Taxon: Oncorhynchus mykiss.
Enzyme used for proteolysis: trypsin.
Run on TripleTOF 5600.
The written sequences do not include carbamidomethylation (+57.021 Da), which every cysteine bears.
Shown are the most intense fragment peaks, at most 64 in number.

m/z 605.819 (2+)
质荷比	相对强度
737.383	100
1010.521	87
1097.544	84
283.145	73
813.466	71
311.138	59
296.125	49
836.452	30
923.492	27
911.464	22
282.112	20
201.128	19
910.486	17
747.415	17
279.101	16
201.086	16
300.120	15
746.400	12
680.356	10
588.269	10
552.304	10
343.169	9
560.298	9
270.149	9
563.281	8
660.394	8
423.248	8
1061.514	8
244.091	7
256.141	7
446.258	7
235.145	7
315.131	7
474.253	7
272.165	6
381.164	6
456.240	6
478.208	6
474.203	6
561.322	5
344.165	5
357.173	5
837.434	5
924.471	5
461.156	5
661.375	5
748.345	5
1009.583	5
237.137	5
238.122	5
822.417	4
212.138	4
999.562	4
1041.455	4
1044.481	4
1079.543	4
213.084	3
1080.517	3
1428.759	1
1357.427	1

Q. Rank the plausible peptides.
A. ISSSVGQEYIK (near certain, 99%)

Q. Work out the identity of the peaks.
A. 737.383 (y(6)), 1010.521 (y(9)), 1097.544 (y(10)), 836.452 (y(7)), 923.492 (y(8)), 680.356 (y(5)), 552.304 (y(4)), 270.149 (b(3)-H2O), 446.258 (a(5)), 315.131 (int GQE), 474.253 (b(5)), 456.240 (b(5)-H2O), 357.173 (b(4)-H2O), 1079.543 (y(10)-H2O), 1080.517 (y(10)-NH3)

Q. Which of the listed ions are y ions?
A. y4, y5, y6, y7, y8, y9 and y10.

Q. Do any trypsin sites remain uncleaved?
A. No.

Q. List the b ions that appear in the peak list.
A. b5.

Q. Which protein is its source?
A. Amino acid transporter heavy chain SLC3A1 (A0A8C7RZS2), residues 468 to 478; number of other genes with the same peptide: 2.